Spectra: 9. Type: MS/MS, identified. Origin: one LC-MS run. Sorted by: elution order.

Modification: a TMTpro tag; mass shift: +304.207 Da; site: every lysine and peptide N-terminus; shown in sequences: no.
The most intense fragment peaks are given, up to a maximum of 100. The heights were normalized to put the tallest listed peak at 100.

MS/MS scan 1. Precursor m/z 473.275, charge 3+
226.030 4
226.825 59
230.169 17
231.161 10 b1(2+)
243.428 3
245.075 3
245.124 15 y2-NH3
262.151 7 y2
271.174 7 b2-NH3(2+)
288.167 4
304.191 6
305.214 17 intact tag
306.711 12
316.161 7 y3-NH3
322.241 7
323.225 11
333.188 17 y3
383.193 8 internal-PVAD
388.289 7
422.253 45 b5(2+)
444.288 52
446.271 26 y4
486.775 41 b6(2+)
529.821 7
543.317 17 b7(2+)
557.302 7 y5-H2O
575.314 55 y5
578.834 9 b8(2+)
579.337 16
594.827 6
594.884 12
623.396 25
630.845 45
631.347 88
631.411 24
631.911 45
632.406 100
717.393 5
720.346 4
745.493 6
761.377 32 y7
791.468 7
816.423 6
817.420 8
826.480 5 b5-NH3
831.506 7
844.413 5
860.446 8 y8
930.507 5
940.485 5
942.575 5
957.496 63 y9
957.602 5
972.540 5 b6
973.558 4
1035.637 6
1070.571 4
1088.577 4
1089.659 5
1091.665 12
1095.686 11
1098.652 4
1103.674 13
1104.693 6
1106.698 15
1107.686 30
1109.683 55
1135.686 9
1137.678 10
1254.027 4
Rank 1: RPVADEIASR
Assignment confidence: 0.99
Lower-ranked matches: none close
Chemical formula: C54[13C]7H105N17[15N]2O19; Theoretical neutral mass: 1416.8010 Da; Measured neutral mass: 1416.803 Da

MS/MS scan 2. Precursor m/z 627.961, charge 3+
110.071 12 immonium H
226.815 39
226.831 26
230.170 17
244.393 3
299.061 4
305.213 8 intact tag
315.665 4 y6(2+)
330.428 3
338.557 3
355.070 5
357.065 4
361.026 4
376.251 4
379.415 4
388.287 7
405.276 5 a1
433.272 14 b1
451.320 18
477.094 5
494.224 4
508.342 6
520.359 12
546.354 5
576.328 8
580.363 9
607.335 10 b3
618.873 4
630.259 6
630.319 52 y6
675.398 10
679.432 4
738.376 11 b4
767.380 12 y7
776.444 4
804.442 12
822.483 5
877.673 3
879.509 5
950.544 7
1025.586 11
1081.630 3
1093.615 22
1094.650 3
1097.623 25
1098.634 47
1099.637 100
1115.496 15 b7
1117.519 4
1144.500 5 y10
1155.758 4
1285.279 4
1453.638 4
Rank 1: QSSMFDDHPASAER
Assignment confidence: 0.90
Lower-ranked matches: none close
Chemical formula: C72[13C]7H121N21[15N]2O28S; Theoretical neutral mass: 1880.8648 Da; Measured neutral mass: 1880.861 Da

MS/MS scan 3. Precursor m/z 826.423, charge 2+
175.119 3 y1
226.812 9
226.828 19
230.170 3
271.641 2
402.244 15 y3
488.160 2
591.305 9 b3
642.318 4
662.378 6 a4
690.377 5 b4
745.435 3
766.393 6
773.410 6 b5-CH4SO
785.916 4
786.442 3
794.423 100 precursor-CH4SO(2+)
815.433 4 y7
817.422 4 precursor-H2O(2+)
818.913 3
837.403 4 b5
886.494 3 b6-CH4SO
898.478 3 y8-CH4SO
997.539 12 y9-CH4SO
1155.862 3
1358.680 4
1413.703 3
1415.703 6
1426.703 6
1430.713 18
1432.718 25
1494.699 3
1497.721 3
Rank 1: GNDVM(+15.99)IANDNLR
Assignment confidence: 0.90
Lower-ranked matches: none close
Chemical formula: C61[13C]7H115N19[15N]2O24S; Theoretical neutral mass: 1650.8320 Da; Measured neutral mass: 1650.831 Da

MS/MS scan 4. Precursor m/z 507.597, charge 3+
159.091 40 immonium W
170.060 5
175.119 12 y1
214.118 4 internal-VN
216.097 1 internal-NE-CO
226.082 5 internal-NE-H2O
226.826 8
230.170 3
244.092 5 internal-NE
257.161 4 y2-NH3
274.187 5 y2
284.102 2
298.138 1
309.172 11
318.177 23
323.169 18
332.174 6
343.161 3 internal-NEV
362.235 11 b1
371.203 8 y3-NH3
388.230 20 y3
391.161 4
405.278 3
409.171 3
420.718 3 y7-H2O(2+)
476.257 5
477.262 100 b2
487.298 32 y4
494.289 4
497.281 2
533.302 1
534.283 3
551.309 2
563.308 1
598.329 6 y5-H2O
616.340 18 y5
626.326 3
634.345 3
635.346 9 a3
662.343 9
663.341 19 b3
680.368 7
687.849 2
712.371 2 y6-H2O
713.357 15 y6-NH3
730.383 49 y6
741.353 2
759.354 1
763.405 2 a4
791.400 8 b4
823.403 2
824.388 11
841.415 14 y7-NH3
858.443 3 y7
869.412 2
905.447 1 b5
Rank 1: GDWQNEVNVR
Assignment confidence: 0.99
Lower-ranked matches: none close
Chemical formula: C59[13C]7H102N18[15N]2O21; Theoretical neutral mass: 1519.7704 Da; Measured neutral mass: 1519.769 Da

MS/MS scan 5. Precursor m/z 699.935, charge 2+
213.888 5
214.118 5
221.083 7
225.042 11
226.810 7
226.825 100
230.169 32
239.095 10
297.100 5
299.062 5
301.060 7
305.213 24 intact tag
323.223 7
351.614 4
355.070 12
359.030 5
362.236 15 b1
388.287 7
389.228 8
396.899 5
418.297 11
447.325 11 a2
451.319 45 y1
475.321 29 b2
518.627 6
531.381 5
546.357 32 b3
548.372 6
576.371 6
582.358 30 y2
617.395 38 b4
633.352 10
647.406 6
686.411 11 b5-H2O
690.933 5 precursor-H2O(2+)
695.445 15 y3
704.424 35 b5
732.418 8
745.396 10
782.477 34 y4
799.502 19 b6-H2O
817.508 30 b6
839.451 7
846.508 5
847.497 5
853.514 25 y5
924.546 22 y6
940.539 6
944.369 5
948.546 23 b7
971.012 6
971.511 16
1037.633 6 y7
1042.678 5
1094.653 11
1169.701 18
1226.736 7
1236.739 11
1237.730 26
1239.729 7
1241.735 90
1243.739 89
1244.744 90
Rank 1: GLAASLMK
Assignment confidence: 0.99
Lower-ranked matches: none close
Chemical formula: C50[13C]14H113N11[15N]4O16S; Theoretical neutral mass: 1397.8562 Da; Measured neutral mass: 1397.855 Da

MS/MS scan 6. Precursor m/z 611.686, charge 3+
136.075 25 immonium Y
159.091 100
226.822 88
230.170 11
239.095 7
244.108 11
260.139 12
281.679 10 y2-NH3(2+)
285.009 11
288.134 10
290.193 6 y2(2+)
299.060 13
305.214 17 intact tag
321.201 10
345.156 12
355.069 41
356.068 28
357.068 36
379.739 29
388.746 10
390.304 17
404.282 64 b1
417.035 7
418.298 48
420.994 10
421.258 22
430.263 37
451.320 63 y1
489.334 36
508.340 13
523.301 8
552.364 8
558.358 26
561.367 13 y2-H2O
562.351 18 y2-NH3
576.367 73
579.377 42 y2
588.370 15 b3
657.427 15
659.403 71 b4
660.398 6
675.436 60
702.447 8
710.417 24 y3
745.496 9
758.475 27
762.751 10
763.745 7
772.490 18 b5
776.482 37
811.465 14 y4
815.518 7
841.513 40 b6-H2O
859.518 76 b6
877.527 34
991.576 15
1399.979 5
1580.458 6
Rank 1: VPSALSYTMQK
Assignment confidence: 0.99
Lower-ranked matches: none close
Chemical formula: C70[13C]14H139N15[15N]4O23S; Theoretical neutral mass: 1832.0363 Da; Measured neutral mass: 1832.036 Da

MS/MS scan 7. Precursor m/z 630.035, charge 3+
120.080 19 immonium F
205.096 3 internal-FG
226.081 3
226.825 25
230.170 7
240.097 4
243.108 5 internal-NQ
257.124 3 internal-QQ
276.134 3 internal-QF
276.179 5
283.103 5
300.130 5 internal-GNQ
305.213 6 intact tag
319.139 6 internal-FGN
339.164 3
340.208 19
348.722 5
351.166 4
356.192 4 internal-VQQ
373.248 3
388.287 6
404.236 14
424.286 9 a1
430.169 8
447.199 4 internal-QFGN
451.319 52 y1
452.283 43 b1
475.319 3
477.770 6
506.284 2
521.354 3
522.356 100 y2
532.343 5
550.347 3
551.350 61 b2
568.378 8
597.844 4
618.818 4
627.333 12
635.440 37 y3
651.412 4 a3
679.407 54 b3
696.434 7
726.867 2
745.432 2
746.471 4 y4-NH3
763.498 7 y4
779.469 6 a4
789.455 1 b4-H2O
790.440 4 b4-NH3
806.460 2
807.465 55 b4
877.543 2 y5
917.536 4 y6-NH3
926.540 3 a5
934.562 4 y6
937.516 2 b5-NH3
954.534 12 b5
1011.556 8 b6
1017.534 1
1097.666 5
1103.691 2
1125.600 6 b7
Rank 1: FVQQFGNQLAK
Assignment confidence: 0.99
Lower-ranked matches: none close
Chemical formula: C75[13C]14H140N18[15N]4O22; Theoretical neutral mass: 1887.0864 Da; Measured neutral mass: 1887.083 Da

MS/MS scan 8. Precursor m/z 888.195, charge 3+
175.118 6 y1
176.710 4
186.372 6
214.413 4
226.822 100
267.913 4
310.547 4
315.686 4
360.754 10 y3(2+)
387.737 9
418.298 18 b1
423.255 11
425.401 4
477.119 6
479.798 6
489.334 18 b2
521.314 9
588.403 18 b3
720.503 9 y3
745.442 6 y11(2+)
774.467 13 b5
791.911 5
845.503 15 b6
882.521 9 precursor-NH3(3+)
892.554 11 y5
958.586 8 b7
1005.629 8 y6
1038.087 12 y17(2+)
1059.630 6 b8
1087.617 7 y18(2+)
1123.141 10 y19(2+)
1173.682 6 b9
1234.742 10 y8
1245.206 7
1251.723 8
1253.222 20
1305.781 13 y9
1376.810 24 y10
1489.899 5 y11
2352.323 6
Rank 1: LAVGEALTNIAATQIGDIKR
Assignment confidence: 0.99
Lower-ranked matches: none close
Chemical formula: C105[13C]14H206N28[15N]4O35; Theoretical neutral mass: 2661.5674 Da; Measured neutral mass: 2661.563 Da

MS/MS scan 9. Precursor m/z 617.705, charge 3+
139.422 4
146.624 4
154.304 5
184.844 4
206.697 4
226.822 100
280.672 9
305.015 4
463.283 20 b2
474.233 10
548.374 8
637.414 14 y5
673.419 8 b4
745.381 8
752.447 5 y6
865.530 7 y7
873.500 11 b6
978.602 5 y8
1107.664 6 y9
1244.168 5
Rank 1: SAPLAEIIDHIIVR
Assignment confidence: 0.99
Lower-ranked matches: none close
Chemical formula: C78[13C]7H144N20[15N]2O23; Theoretical neutral mass: 1850.0950 Da; Measured neutral mass: 1850.093 Da

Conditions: The peptides result from digestion with trypsin. Recorded on Orbitrap Fusion Lumos.